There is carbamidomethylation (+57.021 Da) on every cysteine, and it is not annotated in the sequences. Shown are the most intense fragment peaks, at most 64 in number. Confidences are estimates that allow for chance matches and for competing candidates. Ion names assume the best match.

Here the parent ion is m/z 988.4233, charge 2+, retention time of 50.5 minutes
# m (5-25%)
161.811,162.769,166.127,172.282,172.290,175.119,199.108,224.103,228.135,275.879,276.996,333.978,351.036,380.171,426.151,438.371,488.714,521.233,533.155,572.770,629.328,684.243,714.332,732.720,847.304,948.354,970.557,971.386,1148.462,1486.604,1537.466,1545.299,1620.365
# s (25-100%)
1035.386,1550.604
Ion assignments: y1 +R 175.119; y5 684.243; y6 +Y 847.304; y7 +T 948.354; y8 +S 1035.386; y9 +I 1148.462; y13 1550.604; b2 +LN 228.135; y8-CH4SO 971.386; y13-CH4SO 1486.604; int PT 199.108
Candidate sequences:
- LNPTGSEEISTYCDM[+15.9949]SR, 0.50
- INPTGSEEISTYCDM[+15.9949]SR, 0.50
The sequence fits with Ile and with Leu.
Neutral mass: 1974.832 Da

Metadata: Digestion of the proteins employed trypsin. The instrument was Q Exactive.